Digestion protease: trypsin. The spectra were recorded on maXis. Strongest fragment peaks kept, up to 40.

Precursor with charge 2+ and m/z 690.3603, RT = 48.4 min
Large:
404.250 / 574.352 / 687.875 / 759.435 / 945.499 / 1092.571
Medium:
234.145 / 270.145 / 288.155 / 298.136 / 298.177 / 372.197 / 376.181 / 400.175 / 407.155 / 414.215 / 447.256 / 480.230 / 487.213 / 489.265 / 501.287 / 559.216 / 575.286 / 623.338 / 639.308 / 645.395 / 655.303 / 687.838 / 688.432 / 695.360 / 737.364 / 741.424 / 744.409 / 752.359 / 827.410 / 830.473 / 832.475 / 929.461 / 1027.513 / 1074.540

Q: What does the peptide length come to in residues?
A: Residues: 14.

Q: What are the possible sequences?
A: {"SSIFDANAGIGLSK": "99%"}

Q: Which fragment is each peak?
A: {"234.145": "y_2", "404.250": "y_4", "574.352": "y_6", "645.395": "y_7", "759.435": "y_8", "830.473": "y_9", "945.499": "y_10", "1092.571": "y_11", "288.155": "b_3", "741.424": "y_8-H2O", "270.145": "b_3-H2O"}

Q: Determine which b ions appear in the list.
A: b3.

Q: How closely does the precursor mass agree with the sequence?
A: The error is -2.3 ppm, given a calculated m/z of 690.3619.

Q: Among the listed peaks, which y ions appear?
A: y2, y4, y6, y7, y8, y9, y10 and y11.

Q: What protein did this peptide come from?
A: Glyceraldehyde-3-phosphate dehydrogenase GAPCP1, chloroplastic (GAPCP1, Q9SAJ6), residues 376 to 389; the same sequence is also encoded elsewhere (other genes: 5).